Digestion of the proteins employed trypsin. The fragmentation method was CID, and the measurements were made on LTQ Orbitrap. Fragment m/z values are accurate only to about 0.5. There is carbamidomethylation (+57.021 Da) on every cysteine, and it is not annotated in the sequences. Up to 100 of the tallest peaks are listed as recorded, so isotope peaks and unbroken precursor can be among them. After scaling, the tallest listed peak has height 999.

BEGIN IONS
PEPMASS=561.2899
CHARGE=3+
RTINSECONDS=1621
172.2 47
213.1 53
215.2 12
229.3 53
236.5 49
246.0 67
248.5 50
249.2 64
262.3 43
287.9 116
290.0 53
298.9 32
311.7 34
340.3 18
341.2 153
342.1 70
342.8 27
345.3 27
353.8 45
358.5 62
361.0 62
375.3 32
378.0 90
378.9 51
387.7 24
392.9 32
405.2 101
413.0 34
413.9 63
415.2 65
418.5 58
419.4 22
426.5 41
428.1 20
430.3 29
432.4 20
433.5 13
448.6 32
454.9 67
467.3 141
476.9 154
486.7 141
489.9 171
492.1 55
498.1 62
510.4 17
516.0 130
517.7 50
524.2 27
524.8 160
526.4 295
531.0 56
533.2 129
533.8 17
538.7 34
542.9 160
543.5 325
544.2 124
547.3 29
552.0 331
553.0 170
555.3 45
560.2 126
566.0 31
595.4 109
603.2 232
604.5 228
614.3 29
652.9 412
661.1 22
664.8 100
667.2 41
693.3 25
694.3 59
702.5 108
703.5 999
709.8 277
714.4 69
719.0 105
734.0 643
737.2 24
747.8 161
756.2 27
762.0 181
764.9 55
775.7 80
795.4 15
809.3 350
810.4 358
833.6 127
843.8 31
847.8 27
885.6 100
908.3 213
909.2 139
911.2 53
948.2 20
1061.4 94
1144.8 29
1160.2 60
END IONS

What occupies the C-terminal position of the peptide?
Lysine (K)

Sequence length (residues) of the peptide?
Length: 14 residues.

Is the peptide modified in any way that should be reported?
No.

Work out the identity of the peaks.
y_5 603.2, y_9(2+) 531.0, y_10(2+) +E 595.4, y_11(2+) +D 652.9, y_12(2+) +T 703.5, b_6 737.2, b_12(2+) 719.0, b_9-18 1061.4, b_12-18(2+) 709.8, a_2 249.2

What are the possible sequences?
LYTDEDKTIEIDVK
Match confidence: confident

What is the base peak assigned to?
m/z 703.5 is due to y_12(2+), that is, the last 12 residues (TDEDKTIEIDVK), charge 2+.

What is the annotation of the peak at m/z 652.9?
The ion y_11(2+) gives the peak at m/z 652.9; it corresponds to the last 11 residues (DEDKTIEIDVK), charge 2+.

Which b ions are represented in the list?
b6 and b12.

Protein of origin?
DNA-directed RNA polymerase subunit alpha (rpoA, A0A2T5IP77), residues 89 to 102.